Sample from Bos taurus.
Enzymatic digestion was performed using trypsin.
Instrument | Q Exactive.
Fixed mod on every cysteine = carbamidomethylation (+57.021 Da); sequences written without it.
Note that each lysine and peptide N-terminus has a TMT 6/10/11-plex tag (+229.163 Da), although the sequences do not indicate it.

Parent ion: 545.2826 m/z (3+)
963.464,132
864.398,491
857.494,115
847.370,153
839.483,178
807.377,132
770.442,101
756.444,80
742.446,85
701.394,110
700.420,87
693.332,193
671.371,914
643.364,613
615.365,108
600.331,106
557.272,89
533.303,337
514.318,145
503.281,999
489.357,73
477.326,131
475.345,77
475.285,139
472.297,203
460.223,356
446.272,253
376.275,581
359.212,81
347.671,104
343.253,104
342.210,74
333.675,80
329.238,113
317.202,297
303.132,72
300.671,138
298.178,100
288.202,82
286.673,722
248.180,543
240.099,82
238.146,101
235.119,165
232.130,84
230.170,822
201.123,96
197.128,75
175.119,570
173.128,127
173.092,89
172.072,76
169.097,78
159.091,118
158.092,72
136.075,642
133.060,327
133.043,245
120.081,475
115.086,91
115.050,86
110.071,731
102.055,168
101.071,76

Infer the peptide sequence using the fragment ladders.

The precursor's neutral mass is 1632.826 Da, given m/z 545.2826 and charge 3+.

y series, read from the C-terminus, beginning at water plus a proton (19.018):
y1 175.119: +156.101 = R
y2 288.202: +113.083 = L/I
y4 446.272: +158.070 = tentatively A + S, or G + T, order unknown
y5 533.303: +87.031 = S
y6 693.332: +160.029 = C(+57.02)
y7 807.377: +114.045 = N
y8 864.398: +57.021 = G
y9 963.464: +99.066 = V
The last y ion falls 670.37 short of MH+, which corresponds to a stretch that the mass alone does not identify

From the N-terminus, the b series, with one proton (1.007) as its origin:
b1 317.202: +316.195 = S with the terminal +229.16
b2 503.281: +186.079 = W
b3 600.331: +97.050 = P
b4 671.371: +71.040 = A
b5 770.442: +99.071 = V

These singly charged ions give only part of the sequence: SWPAVGNCS{158.070}LR. Mass does not tell L from I, so L stands for either.

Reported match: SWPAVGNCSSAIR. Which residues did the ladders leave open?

SA accounts for the 158.070 gap (calc. 158.069).
Whole peptide: calculated 1632.825 Da, measured 1632.826.

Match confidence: secure
Interpreted peaks: 133.043 is Imm-C(cam), 158.092 is y1-17, 159.091 is Imm-W, 175.119 is y1, 230.170 is intact tag, 288.202 is y2, 317.202 is b1, 342.210 is y3-17, 446.272 is y4, 475.285 is a2, 503.281 is b2, 533.303 is y5, 557.272 is y11-18^2, 600.331 is b3, 671.371 is b4, 693.332 is y6, 742.446 is a5, 770.442 is b5, 807.377 is y7, 847.370 is y8-17, 864.398 is y8, 963.464 is y9